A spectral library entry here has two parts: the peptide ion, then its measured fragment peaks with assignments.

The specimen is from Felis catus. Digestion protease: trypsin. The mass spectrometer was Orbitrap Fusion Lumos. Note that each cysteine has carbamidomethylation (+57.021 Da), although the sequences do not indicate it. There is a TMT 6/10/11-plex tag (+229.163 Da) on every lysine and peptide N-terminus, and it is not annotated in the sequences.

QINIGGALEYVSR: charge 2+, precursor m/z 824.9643
- m=109.354 h=7
- m=109.430 h=7
- m=110.071 h=13
- m=118.550 h=9
- m=120.080 h=18
- m=122.428 h=7
- m=124.280 h=9
- m=136.075 h=20 <Imm-Y>
- m=139.017 h=11
- m=156.044 h=14
- m=175.061 h=14
- m=175.119 h=38 <y1>
- m=188.159 h=19
- m=188.618 h=12
- m=200.974 h=11
- m=207.692 h=11
- m=230.170 h=100 <intact tag>
- m=231.514 h=12
- m=248.180 h=29
- m=262.150 h=14 <y2>
- m=283.415 h=11
- m=305.386 h=14
- m=330.234 h=27 <a1>
- m=358.228 h=74 <b1>
- m=369.173 h=12
- m=376.275 h=34
- m=388.239 h=19
- m=424.895 h=12
- m=442.264 h=18
- m=471.313 h=31 <b2>
- m=505.295 h=22
- m=524.281 h=37 <y4>
- m=557.361 h=21 <a3>
- m=585.355 h=78 <b3>
- m=600.364 h=14
- m=643.399 h=21
- m=648.387 h=18
- m=694.864 h=17
- m=698.445 h=21 <b4>
- m=812.481 h=25 <b6>
- m=815.959 h=17 <precursor-H2O^2>
- m=816.451 h=36 <precursor-NH3^2>
- m=876.469 h=13
- m=883.516 h=41 <b7>
- m=951.486 h=64 <y9>
- m=1045.600 h=21
- m=1125.642 h=45 <b9>
- m=1144.666 h=19
- m=1178.614 h=57 <y11>
- m=1216.811 h=15
- m=1229.871 h=14
- m=1291.693 h=49 <y12>
- m=1419.781 h=21
- m=1456.751 h=14
- m=1473.785 h=17
- m=1490.802 h=30
- m=1491.795 h=87
- m=1492.778 h=22
- m=1493.809 h=25
ID confidence: 99%

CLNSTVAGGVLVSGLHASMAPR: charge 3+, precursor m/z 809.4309
- m=110.071 h=18 <Imm-H>
- m=175.119 h=8 <y1>
- m=178.240 h=9
- m=185.165 h=6
- m=230.170 h=19 <intact tag>
- m=248.180 h=6
- m=255.145 h=8 <y2-NH3>
- m=257.160 h=5
- m=272.172 h=10 <y2>
- m=352.683 h=5
- m=376.191 h=5 <y7-H2O^2>
- m=376.276 h=11
- m=385.195 h=28 <y7^2>
- m=390.201 h=11 <b1>
- m=394.203 h=22
- m=443.737 h=35
- m=452.742 h=12
- m=470.245 h=5 <y9^2>
- m=488.261 h=19
- m=503.283 h=8 <b2>
- m=513.762 h=10 <y10^2>
- m=516.772 h=19
- m=545.282 h=27
- m=561.281 h=25 <y5>
- m=563.293 h=6 <y11^2>
- m=563.797 h=7 <y11^2 M+1>
- m=572.324 h=5
- m=594.816 h=6
- m=599.399 h=8
- m=617.327 h=17 <b3>
- m=620.339 h=7
- m=628.377 h=6
- m=632.318 h=30 <y6>
- m=681.432 h=7
- m=686.350 h=6 <b4-H2O>
- m=704.362 h=13 <b4>
- m=731.381 h=5
- m=769.378 h=39 <y7>
- m=787.397 h=31 <b5-H2O>
- m=803.477 h=5
- m=805.408 h=52 <b5>
- m=876.485 h=8 <a6>
- m=882.462 h=8 <y8>
- m=886.464 h=7 <b6-H2O>
- m=904.475 h=42 <b6>
- m=913.518 h=5
- m=939.482 h=32 <y9>
- m=975.513 h=29 <b7>
- m=1009.497 h=5 <y10-NH3>
- m=1026.515 h=100 <y10>
- m=1032.536 h=17 <b8>
- m=1089.556 h=71 <b9>
- m=1107.575 h=5 <y11-H2O>
- m=1125.582 h=54 <y11>
- m=1135.152 h=5
- m=1135.640 h=6
- m=1160.624 h=7 <a10>
- m=1188.625 h=38 <b10>
- m=1238.667 h=35 <y12>
- m=1301.698 h=7 <b11>
- m=1451.772 h=15 <y15>
- m=1522.823 h=7 <y16>
- m=1523.817 h=8 <y16 M+1>
- m=1531.749 h=5
ID confidence: 99%

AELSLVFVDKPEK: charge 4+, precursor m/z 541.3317
- m=110.071 h=5
- m=120.080 h=39 <Imm-F>
- m=136.075 h=4
- m=178.238 h=7
- m=183.149 h=23
- m=211.143 h=8
- m=219.149 h=12 <internal VF-CO>
- m=230.170 h=32 <intact tag>
- m=247.143 h=4 <internal VF>
- m=258.108 h=7
- m=301.207 h=4 <b1>
- m=301.689 h=14 <y3^2>
- m=306.680 h=3
- m=307.143 h=8
- m=362.170 h=4 <internal FVD>
- m=363.223 h=7
- m=376.275 h=16 <y1>
- m=406.210 h=3
- m=422.239 h=4
- m=430.250 h=14 <b2>
- m=468.244 h=4
- m=470.308 h=5
- m=473.292 h=11 <internal DK>
- m=479.815 h=4
- m=480.318 h=69 <y4^2>
- m=501.287 h=6
- m=504.247 h=4
- m=505.318 h=8 <y2>
- m=515.338 h=3 <a3>
- m=535.255 h=4
- m=537.831 h=53 <y5^2>
- m=543.334 h=17 <b3>
- m=572.360 h=11 <internal VDK>
- m=577.782 h=6
- m=587.316 h=3
- m=587.366 h=46 <y6^2>
- m=600.356 h=6
- m=602.371 h=54 <y3>
- m=612.355 h=40 <b4-H2O>
- m=630.366 h=63 <b4>
- m=660.399 h=3
- m=660.900 h=100 <y7^2>
- m=706.333 h=19
- m=710.434 h=25 <y8^2>
- m=715.454 h=10 <a5>
- m=719.427 h=9 <internal FVDK>
- m=725.440 h=14 <b5-H2O>
- m=743.449 h=77 <b5>
- m=762.876 h=11
- m=766.976 h=5 <y9^2>
- m=778.376 h=5
- m=780.971 h=4 <b10^2>
- m=805.509 h=8
- m=842.518 h=39 <b6>
- m=907.417 h=11
- m=908.420 h=12
- m=916.530 h=4
- m=920.534 h=6
- m=989.587 h=5 <b7>
- m=1006.485 h=5
- m=1007.487 h=6
- m=1019.606 h=5
- m=1154.553 h=4
- m=1166.673 h=15
ID confidence: 99%

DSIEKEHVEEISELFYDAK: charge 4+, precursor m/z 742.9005
- m=110.071 h=11 <Imm-H>
- m=120.080 h=35 <Imm-F>
- m=136.075 h=29 <Imm-Y>
- m=175.118 h=29
- m=230.170 h=41 <intact tag>
- m=247.716 h=9
- m=364.157 h=10
- m=376.275 h=49 <y1>
- m=401.481 h=10
- m=433.243 h=41 <b7^3>
- m=434.507 h=10
- m=447.312 h=84 <y2>
- m=466.266 h=35 <b8^3>
- m=496.312 h=10
- m=509.280 h=61 <b9^3>
- m=516.305 h=12 <b5^2>
- m=542.964 h=14
- m=552.294 h=100 <b10^3>
- m=562.339 h=76 <y3>
- m=580.830 h=32 <b6^2>
- m=589.985 h=16 <b11^3>
- m=595.851 h=11
- m=612.996 h=57
- m=618.999 h=45 <b12^3>
- m=631.843 h=50
- m=649.362 h=54 <b7^2>
- m=655.093 h=11
- m=656.011 h=50
- m=662.013 h=28 <b13^3>
- m=681.922 h=11
- m=687.415 h=20
- m=698.895 h=23 <b8^2>
- m=710.893 h=21
- m=713.376 h=22 <y10-H2O^2>
- m=721.128 h=10
- m=725.401 h=85 <y4>
- m=736.745 h=18
- m=763.418 h=42 <b9^2>
- m=769.919 h=18
- m=776.438 h=11
- m=804.429 h=13
- m=804.925 h=19
- m=813.939 h=24
- m=827.936 h=65 <b10^2>
- m=854.470 h=13
- m=872.469 h=47 <y5>
- m=884.476 h=12 <b11^2>
- m=884.993 h=12
- m=907.611 h=12
- m=918.987 h=24 <b12-H2O^2>
- m=927.991 h=24 <b12^2>
- m=939.447 h=12
- m=963.560 h=13
- m=969.520 h=12
- m=978.520 h=22
- m=983.510 h=41 <b13-H2O^2>
- m=992.515 h=67 <b13^2>
- m=996.525 h=11
- m=1026.551 h=14
- m=1034.558 h=32
- m=1035.058 h=49
- m=1049.055 h=14 <b14^2>
- m=1195.586 h=14
- m=1327.690 h=13
ID confidence: 99%